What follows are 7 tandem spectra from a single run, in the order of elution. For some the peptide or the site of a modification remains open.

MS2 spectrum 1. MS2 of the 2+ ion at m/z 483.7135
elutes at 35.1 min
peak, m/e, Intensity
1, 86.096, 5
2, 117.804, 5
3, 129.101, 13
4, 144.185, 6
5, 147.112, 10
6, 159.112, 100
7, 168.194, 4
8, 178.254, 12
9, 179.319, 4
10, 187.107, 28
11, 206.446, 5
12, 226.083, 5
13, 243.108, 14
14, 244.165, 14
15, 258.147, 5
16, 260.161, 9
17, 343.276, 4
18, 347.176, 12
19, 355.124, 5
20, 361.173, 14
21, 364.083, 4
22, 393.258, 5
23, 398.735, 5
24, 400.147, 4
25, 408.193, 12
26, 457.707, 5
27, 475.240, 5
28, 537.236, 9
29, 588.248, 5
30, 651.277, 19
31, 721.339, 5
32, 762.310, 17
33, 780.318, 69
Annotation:
mz,ion
147.112,y1 +K
408.193,y3 +C[+71.0371]S
537.236,y4 +E
651.277,y5 +N
780.318,y6 +E
187.107,b2 +SV
129.101,y1-H2O
762.310,y6-H2O
159.112,a2
Match: SVENEC[+71.0371]SK
Posterior probability: 90%

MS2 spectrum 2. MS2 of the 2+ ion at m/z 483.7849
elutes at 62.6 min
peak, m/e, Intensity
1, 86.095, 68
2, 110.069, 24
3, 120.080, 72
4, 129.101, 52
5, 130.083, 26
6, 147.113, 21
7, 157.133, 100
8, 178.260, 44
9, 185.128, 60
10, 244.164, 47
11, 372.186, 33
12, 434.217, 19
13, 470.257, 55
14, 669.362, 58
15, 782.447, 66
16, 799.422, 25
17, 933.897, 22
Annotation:
mz,ion
147.113,y1 +K
244.164,y2 +P
470.257,y4 +PE
669.362,y6 +AQ
782.447,y7 +L
185.128,b2 +AL
129.101,y1-H2O
157.133,a2
86.095,L/I immonium
Match: ALLAQPEPK
Posterior probability: 99%
Calculated mass: 965.5546 Da; Share of listed intensity explained: 67%; Cleavages seen: 5 of 8

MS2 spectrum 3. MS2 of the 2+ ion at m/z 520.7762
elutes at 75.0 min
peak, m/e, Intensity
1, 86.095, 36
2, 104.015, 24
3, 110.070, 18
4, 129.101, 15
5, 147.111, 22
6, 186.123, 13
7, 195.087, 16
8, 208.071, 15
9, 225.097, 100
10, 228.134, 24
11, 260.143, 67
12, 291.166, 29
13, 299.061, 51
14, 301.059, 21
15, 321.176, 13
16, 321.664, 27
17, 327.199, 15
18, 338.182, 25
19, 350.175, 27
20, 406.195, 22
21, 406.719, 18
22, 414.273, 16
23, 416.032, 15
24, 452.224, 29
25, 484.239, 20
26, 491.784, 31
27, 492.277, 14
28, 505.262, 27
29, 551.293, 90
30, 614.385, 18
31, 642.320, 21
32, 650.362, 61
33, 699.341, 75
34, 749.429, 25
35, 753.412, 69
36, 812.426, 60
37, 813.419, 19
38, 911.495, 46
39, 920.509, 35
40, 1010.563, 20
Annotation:
mz,ion
147.111,y1 +K
321.176,y3 +SS
484.239,y4 +Y
753.412,y7 +GLV
129.101,y1-H2O
260.143,a2
86.095,L/I immonium
Match: C[+71.0371]LGLVYSSK
Posterior probability: 90%

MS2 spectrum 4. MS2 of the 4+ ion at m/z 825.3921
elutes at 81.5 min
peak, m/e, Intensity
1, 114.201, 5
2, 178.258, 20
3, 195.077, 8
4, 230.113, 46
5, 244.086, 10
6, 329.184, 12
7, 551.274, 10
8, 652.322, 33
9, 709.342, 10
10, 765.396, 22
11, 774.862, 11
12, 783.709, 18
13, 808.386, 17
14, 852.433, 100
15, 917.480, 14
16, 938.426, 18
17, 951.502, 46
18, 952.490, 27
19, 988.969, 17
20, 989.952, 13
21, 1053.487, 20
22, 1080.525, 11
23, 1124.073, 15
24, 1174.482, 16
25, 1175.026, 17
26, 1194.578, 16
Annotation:
mz,ion
551.274,y4
652.322,y5 +T
765.396,y6 +I
852.433,y7 +S
951.502,y8 +V
1080.525,y9 +E
1194.578,y10 +N
230.113,b2 +TQ
329.184,b3 +V
808.386,b14^2
938.426,b16^2 +EM
988.969,b17^2 +T
Match: TQVPHVYTM[+15.9949]SPTKEEMTQNEVSITC[+71.0371]MVK
Posterior probability: 65%
Competing matches: TQVPHVYTMSPTKEEM[+15.9949]TQNEVSITC[+71.0371]MVK - 20%

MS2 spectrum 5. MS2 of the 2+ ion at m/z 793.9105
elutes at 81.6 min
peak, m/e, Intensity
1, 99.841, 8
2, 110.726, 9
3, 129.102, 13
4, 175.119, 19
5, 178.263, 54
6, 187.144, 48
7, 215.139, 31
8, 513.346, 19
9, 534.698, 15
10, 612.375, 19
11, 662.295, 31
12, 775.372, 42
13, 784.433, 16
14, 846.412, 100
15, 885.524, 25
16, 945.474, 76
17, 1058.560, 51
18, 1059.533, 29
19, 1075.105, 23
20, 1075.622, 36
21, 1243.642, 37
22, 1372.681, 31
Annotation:
mz,ion
175.119,y1 +R
775.372,y7
846.412,y8 +A
945.474,y9 +V
1058.560,y10 +L
1243.642,y12 +GQ
1372.681,y13 +E
215.139,b2 +TL
187.144,a2
Match: TLEGQLVAINNSGDR
Posterior probability: 99%
Calculated mass: 1585.8060 Da; Share of listed intensity explained: 60%; Cleavages seen: 7 of 14

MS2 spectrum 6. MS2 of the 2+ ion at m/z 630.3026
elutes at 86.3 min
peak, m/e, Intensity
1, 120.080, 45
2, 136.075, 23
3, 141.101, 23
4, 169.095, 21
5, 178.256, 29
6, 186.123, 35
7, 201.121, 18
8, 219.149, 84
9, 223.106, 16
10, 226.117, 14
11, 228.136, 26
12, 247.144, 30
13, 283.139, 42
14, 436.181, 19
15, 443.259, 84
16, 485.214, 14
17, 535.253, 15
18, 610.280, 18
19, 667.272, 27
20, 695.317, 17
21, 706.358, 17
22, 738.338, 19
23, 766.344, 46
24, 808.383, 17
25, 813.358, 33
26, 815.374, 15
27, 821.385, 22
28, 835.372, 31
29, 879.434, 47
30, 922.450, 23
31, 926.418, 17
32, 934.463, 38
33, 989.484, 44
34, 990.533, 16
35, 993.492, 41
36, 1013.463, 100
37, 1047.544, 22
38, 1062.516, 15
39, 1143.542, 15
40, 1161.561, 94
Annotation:
mz,ion
436.181,y3 +C[+71.0371]DK
535.253,y4 +V
813.358,y6 +YD
926.418,y7 +L
1013.463,y8 +S
247.144,b2 +FV
219.149,a2
120.080,F immonium
136.075,Y immonium
Match: FVSLYDVC[+71.0371]DK
Posterior probability: 90%

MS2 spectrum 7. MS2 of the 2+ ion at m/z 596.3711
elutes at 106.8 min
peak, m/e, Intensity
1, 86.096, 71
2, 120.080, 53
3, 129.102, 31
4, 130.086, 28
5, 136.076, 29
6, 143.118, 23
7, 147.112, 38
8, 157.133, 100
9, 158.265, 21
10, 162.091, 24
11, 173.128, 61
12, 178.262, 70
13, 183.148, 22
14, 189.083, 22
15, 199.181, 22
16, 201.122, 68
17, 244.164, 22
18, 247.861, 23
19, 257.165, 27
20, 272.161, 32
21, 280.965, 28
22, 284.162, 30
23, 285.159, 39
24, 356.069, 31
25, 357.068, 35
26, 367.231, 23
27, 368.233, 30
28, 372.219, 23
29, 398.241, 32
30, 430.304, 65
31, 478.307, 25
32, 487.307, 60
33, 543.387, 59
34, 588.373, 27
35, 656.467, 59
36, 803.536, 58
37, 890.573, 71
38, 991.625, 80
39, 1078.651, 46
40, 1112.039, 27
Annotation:
mz,ion
147.112,y1 +K
430.304,y4 +GII
543.387,y5 +L
656.467,y6 +I
803.536,y7 +F
890.573,y8 +S
991.625,y9 +T
1078.651,y10 +S
201.122,b2 +LS
129.102,y1-H2O
130.086,y1-NH3
487.307,y9-H2O^2
284.162,b3-H2O
173.128,a2
86.096,L/I immonium
120.080,F immonium
Match: LSTSFILGIIK
Posterior probability: 99%
Calculated mass: 1190.7275 Da; Share of listed intensity explained: 54%; Cleavages seen: 8 of 10

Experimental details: Recorded for this sample: organism: Saccharomyces cerevisiae. Digested with trypsin. Fragmentation was carried out by HCD.